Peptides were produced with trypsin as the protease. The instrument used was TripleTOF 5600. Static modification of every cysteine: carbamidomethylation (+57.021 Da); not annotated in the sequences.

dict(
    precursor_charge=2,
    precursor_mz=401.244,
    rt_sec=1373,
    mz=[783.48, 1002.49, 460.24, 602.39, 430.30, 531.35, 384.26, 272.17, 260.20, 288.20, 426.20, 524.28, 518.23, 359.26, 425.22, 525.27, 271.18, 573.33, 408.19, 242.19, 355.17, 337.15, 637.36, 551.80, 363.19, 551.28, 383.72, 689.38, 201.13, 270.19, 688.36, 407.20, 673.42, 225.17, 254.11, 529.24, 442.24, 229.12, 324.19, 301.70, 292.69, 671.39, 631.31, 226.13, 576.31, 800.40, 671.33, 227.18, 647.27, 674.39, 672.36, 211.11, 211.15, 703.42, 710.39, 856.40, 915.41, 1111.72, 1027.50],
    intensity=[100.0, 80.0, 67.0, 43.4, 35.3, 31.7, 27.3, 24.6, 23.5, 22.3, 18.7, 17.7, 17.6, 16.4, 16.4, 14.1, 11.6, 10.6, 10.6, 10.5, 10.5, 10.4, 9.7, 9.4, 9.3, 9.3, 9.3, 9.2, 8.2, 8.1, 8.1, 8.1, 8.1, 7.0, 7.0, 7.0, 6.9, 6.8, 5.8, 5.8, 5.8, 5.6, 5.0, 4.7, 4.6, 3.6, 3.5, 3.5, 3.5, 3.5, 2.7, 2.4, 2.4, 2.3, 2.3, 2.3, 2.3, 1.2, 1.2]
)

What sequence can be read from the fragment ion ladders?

Precursor at m/z 401.244 and 2+, hence neutral mass 800.473 Da.

With water plus a proton (19.018) as the starting point, the y ladder from the C-terminus reads:
y2 260.20: +241.18 = perhaps K + L/I (order unknown)
y3 359.26: +99.06 = V
y4 430.30: +71.04 = A
y5 531.35: +101.05 = T
y6 602.39: +71.04 = A
y7 673.42: +71.03 = A
Interval from the last y ion to the full peptide (MH+): 128.06 = Q

Partial sequence: QAATAV[gap 241.18].

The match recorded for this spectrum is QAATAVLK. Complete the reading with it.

The gap of 241.18 is LK, calculated 241.179.
Whole peptide: calculated 800.476 Da, measured 800.473.

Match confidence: near certain, 99%
Ion assignments: 254.11 b3-NH3 | 260.20 y2 | 292.69 y6-H2O++ | 301.70 y6++ | 355.17 b4-NH3 | 359.26 y3 | 425.22 b5-H2O | 426.20 b5-NH3 | 430.30 y4 | 524.28 b6-H2O | 525.27 b6-NH3 | 531.35 y5 | 602.39 y6 | 637.36 b7-H2O | 673.42 y7